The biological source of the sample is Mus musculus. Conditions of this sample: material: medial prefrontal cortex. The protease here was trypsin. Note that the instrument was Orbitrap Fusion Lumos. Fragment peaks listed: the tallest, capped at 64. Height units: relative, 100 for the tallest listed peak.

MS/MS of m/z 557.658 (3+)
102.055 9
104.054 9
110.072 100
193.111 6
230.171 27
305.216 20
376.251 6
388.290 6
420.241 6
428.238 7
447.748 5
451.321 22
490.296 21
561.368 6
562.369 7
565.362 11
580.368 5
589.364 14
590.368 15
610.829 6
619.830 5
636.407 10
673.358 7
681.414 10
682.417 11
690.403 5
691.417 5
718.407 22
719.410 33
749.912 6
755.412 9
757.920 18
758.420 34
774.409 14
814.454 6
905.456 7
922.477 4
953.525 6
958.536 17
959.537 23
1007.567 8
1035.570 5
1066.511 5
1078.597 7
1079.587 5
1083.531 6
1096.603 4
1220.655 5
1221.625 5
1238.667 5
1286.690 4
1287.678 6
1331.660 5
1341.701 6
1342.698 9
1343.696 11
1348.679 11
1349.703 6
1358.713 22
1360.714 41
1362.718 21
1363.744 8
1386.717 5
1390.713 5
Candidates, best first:
* [+304.2071]-DRNTMLANK[+304.2071], probability 90%
Modified residues: a TMTpro tag on the N-terminus and a TMTpro tag on K9
Formula: C58[13C]14H125N17[15N]4O21S
Matched intensity: 19%
Bonds covered: 6 of 8
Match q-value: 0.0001
From protein: GDNF family receptor alpha-2 (Gfra2, O08842)
Residues: 68-76
Species: Mus musculus
Ions assigned:
102.055 9 ?
104.054 9 imm(M)
110.072 100 ?
193.111 6 ?
230.171 27 ?
305.216 20 whole tag
376.251 6 ?
388.290 6 ?
420.241 6 b1
428.238 7 ?
447.748 5 ?
451.321 22 y1
490.296 21 ?
561.368 6 ?
562.369 7 ?
565.362 11 y2
580.368 5 ?
589.364 14 ?
590.368 15 ?
610.829 6 b8 2+
619.830 5 ?
636.407 10 y3
673.358 7 b3-NH3
681.414 10 ?
682.417 11 ?
690.403 5 b3
691.417 5 ?
718.407 22 ?
719.410 33 ?
749.912 6 ?
755.412 9 ?
757.920 18 ?
758.420 34 ?
774.409 14 b4-NH3
814.454 6 ?
905.456 7 b5-NH3
922.477 4 b5
953.525 6 ?
958.536 17 ?
959.537 23 ?
1007.567 8 a6
1035.570 5 b6
1066.511 5 ?
1078.597 7 y7-NH3
1079.587 5 ?
1083.531 6 ?
1096.603 4 ?
1220.655 5 b8
1221.625 5 ?
1238.667 5 ?
1286.690 4 ?
1287.678 6 ?
1331.660 5 ?
1341.701 6 ?
1342.698 9 ?
1343.696 11 ?
1348.679 11 ?
1349.703 6 ?
1358.713 22 ?
1360.714 41 ?
1362.718 21 ?
1363.744 8 ?
1386.717 5 ?
1390.713 5 ?